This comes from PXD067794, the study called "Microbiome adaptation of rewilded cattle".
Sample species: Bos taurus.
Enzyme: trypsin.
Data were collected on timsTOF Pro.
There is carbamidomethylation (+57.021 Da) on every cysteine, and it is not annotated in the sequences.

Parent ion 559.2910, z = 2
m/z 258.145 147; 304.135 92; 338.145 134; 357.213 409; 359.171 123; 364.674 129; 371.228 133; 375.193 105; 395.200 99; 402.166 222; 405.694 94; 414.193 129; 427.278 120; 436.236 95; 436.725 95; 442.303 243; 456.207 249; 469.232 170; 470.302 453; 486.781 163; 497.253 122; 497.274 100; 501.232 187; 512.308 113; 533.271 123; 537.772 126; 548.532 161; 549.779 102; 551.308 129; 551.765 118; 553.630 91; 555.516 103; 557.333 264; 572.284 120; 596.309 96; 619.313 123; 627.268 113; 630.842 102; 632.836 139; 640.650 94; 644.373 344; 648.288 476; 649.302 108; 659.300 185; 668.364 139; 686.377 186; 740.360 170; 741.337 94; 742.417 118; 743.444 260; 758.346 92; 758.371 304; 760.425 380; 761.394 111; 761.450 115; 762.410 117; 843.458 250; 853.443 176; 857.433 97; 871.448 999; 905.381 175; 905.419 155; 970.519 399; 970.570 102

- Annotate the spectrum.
  375.19 -> y3 +QVE, 648.29 -> y6 +SEG, 905.42 -> y9 +SGI, 357.21 -> b4, 470.30 -> b5 +I, 557.33 -> b6 +S, 686.38 -> b7 +E, 871.45 -> b9 +GQ, 970.52 -> b10 +V, 414.19 -> y4-H2O, 668.36 -> b7-H2O, 853.44 -> b9-H2O, 442.30 -> a5, 843.46 -> a9, 258.15 -> internal SGI, 402.17 -> internal SEGQ

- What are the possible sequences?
  IVSGISEGQVE
Assignment confidence: 99%

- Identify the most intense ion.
  That peak, m/z 871.448, is b9: the first 9 residues (IVSGISEGQ), charge 1+.

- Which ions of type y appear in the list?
  y3, y6 and y9.

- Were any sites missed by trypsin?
  No.

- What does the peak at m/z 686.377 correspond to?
  m/z 686.377 is identified as b7, representing the first 7 residues (IVSGISE), charge 1+.